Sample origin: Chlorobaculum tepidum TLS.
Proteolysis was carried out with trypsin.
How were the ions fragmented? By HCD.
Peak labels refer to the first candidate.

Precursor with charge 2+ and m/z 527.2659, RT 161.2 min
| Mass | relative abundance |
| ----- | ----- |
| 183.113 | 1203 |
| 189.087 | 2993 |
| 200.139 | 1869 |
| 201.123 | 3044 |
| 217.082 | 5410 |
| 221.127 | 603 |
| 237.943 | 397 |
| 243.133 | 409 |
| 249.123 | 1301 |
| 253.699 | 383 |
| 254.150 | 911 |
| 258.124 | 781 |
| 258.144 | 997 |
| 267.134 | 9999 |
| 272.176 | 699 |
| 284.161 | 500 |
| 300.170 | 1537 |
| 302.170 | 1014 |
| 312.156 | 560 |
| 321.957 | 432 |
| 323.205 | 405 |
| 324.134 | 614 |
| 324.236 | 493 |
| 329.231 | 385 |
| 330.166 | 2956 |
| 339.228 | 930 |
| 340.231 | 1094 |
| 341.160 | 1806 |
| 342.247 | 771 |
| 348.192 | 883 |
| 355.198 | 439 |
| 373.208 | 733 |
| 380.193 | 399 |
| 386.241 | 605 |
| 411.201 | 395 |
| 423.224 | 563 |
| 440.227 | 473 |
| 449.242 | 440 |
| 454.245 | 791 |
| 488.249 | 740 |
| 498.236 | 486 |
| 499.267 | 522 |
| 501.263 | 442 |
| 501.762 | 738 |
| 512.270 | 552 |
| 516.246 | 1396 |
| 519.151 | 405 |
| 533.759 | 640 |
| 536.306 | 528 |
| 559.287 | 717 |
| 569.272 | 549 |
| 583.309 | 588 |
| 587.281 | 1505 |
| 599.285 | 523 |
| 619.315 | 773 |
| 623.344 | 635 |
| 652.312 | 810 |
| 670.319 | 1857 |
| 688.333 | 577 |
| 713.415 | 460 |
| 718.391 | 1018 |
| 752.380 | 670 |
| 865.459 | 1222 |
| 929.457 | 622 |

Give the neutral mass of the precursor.
Using (m/z − 1.00728) × 2, the mass is 1052.517 Da.

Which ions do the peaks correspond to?
a2 189.09
b2 217.08
EL internal 243.13
y2-H2O 249.12
WA internal 258.12
y2 267.13
LW-CO internal 272.18
LW internal 300.17
a3 302.17
b3-H2O 312.16
b3 330.17
y3-H2O 348.19
ATVT internal 373.21
y4-H2O 449.24
a4 488.25
b4-H2O 498.24
b4 516.25
a5 559.29
b5-H2O 569.27
b5 587.28
b6-H2O 670.32
b6 688.33

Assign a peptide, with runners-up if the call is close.
SELWATVTF - confident
Probably co-isolated: ISGKIDVLESLFEK, charge 3, m/z 526.63; its peaks: b2 201.12, b3 258.14, b4 386.24, y3 423.22, y4 536.31, y5 623.34, b7 713.42, y6 752.38